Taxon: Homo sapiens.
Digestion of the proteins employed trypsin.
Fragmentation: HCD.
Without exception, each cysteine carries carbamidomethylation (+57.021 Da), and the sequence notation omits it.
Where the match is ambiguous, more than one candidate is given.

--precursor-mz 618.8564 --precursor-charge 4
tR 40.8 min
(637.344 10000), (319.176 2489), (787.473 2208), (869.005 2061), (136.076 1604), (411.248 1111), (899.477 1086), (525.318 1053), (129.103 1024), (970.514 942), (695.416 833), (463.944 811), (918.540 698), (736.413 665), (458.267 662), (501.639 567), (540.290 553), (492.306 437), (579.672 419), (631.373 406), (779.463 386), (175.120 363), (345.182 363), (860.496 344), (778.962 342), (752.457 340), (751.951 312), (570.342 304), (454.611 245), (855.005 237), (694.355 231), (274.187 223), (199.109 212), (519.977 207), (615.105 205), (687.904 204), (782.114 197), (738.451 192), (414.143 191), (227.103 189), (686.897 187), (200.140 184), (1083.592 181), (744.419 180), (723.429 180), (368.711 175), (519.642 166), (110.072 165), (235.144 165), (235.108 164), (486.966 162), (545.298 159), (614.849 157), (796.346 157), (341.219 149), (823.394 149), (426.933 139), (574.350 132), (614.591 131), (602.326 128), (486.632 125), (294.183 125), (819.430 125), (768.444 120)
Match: KLVTLRLWHNQIAYVPEHVR (confidence 99%)
Modifications: none | Formula: C115H182N34O27 | Theoretical neutral mass: 2471.3914 Da | Intensity explained: 80% | Cleavages seen: 11 of 19 | From protein: Volume-regulated anion channel subunit LRRC8E (LRRC8E, Q6NSJ5) | Location: 631-650 | Protein's organism: Homo sapiens | Residues the ladder does not order: V3-Q11
Assignments:
(637.344 10000) y5, (319.176 2489) y5²⁺, (787.473 2208) b13²⁺, (869.005 2061) b14²⁺, (136.076 1604) imm(Y), (411.248 1111) y3, (899.477 1086) y7, (525.318 1053) b13³⁺, (129.103 1024) unknown, (970.514 942) y8, (695.416 833) b11²⁺, (463.944 811) b11³⁺, (918.540 698) b15²⁺, (736.413 665) y6, (458.267 662) unknown, (501.639 567) b12³⁺, (540.290 553) y4, (492.306 437) unknown, (579.672 419) b14³⁺, (631.373 406) unknown, (779.463 386) b13-NH3²⁺+i, (175.120 363) y1, (345.182 363) unknown, (860.496 344) b14-NH3²⁺, (778.962 342) b13-NH3²⁺, (752.457 340) b12²⁺+i, (751.951 312) b12²⁺, (570.342 304) unknown, (454.611 245) unknown, (855.005 237) unknown, (694.355 231) unknown, (274.187 223) y2, (199.109 212) int(PE-CO), (519.977 207) unknown, (615.105 205) unknown, (687.904 204) unknown, (782.114 197) y19³⁺, (738.451 192) unknown, (414.143 191) unknown, (227.103 189) int(PE), (686.897 187) b11-NH3²⁺, (200.140 184) unknown, (1083.592 181) y9, (744.419 180) y18³⁺, (723.429 180) unknown, (368.711 175) y6²⁺, (519.642 166) unknown, (110.072 165) imm(H), (235.144 165) unknown, (235.108 164) int(AY), (486.966 162) unknown, (545.298 159) unknown, (614.849 157) unknown, (796.346 157) unknown, (341.219 149) unknown, (823.394 149) unknown, (426.933 139) unknown, (574.350 132) unknown, (614.591 131) unknown, (602.326 128) unknown, (486.632 125) unknown, (294.183 125) unknown, (819.430 125) unknown, (768.444 120) unknown